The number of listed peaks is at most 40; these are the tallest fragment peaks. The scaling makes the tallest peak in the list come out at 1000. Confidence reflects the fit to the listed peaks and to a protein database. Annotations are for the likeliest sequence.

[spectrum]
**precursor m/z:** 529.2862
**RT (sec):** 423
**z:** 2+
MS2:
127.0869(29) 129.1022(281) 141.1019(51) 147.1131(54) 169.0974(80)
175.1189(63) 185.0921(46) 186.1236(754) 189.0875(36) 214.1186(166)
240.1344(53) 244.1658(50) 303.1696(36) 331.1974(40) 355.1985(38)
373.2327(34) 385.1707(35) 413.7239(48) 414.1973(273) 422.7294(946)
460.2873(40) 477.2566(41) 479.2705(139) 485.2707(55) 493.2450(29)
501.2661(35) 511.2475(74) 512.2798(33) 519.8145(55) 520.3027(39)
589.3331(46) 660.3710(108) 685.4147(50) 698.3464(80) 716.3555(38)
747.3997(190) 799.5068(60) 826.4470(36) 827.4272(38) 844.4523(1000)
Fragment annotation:
129.1022: y1-H2O
147.1131: y1
185.0921: PS internal
186.1236: a2
214.1186: b2
355.1985: VPSA internal
385.1707: PSAE internal
413.7239: y8-H2O²⁺
422.7294: y8²⁺
460.2873: y4
589.3331: y5
660.3710: y6
747.3997: y7
826.4470: y8-H2O
827.4272: y8-NH3
844.4523: y8
Call: NVPSAEANKK
Certainty: 0.99
Molecular formula: C44H76N14O16 | Monoisotopic mass: 1056.5564 Da | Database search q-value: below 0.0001 | Species: Akkermansia muciniphila | Order not shown by the fragments: N1-V2, A7-K9

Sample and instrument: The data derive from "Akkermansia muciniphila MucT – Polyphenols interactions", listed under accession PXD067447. Source species: Akkermansia muciniphila ATCC BAA-835. Proteins were cut into peptides with trypsin. The spectra come from Orbitrap Exploris 480, and fragmentation was by HCD.